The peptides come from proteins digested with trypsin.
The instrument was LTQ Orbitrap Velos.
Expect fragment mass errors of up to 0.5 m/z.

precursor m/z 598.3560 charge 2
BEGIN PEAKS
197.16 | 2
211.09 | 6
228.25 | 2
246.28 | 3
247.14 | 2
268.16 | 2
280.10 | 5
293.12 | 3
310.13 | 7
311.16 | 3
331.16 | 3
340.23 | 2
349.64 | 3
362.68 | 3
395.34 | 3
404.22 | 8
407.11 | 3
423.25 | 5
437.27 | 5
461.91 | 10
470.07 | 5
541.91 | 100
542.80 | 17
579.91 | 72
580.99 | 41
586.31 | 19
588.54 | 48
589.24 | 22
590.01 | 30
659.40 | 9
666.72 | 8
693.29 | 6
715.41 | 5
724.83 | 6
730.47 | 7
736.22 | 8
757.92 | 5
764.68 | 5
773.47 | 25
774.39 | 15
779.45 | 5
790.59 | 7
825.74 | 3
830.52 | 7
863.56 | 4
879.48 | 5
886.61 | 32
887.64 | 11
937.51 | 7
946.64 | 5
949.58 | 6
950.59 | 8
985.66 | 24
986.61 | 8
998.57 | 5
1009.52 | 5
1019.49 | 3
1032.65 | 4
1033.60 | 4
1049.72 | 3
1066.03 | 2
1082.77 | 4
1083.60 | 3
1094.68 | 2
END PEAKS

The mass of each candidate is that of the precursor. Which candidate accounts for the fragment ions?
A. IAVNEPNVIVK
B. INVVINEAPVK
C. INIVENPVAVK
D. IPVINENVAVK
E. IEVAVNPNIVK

Answer: D

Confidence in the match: confident, 99%
Peaks accounted for: 228.25 (y2-H2O); 246.28 (y2); 395.34 (a4); 541.91 (y10++); 589.24 (precursor-H2O++); 659.40 (y6); 773.47 (y7); 774.39 (y7 13C); 879.48 (b8); 886.61 (y8); 887.64 (y8 13C); 950.59 (b9); 985.66 (y9); 986.61 (y9 13C); 1032.65 (b10-NH3); 1049.72 (b10); 1082.77 (y10); 1083.60 (y10 13C)